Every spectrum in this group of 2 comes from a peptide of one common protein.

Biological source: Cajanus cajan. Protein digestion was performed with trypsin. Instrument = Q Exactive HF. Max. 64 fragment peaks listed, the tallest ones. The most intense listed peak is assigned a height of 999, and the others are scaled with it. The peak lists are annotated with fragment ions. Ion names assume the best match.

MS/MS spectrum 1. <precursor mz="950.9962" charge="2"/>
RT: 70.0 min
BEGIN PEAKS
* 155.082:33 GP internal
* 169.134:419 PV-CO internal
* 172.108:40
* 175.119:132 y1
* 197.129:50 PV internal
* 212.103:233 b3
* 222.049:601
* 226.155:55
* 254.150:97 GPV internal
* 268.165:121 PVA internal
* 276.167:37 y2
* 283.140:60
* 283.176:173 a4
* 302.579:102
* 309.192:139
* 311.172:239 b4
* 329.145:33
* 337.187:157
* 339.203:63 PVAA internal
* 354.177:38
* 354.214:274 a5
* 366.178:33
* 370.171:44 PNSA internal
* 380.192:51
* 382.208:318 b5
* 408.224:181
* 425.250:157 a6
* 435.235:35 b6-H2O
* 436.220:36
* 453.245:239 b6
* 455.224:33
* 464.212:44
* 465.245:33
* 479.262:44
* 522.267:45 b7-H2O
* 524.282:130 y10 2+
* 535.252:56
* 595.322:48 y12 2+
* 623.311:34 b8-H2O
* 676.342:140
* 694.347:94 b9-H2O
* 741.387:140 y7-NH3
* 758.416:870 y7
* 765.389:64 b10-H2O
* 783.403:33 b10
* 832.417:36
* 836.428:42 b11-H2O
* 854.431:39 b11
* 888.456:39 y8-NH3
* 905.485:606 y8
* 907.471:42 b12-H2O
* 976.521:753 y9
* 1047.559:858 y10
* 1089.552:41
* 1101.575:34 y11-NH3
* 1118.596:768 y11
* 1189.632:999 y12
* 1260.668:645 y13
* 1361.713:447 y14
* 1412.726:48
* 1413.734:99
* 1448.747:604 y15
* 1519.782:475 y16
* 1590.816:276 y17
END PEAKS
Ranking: {"GGPVAASTAAAAAFPNSAITR": "99%"}

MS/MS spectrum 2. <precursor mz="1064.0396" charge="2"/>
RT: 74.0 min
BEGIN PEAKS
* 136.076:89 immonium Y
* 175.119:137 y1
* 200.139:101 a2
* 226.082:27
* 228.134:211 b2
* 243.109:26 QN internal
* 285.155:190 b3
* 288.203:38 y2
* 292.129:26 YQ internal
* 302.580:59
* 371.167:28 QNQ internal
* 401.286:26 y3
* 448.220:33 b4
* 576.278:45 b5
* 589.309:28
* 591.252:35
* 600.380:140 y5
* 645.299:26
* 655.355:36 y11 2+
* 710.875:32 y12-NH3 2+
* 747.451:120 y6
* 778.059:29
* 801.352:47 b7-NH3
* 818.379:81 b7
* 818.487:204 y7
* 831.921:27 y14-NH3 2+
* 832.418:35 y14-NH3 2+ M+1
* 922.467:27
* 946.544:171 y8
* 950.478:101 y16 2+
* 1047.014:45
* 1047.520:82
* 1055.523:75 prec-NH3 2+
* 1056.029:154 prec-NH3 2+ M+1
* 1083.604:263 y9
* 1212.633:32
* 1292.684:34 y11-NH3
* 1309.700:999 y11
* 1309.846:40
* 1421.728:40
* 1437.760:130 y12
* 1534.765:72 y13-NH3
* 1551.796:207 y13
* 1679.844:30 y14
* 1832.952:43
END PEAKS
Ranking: {"NLGYQNQPEHQAFAQLLR": "99%"}

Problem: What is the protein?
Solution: Protein transport protein SEC23 (KK1_019844, A0A151U8Q8).

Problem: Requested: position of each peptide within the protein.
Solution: GGPVAASTAAAAAFPNSAITR (215-235), NLGYQNQPEHQAFAQLLR (677-694).

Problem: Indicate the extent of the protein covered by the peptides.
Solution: 39 of 770 residues (5%).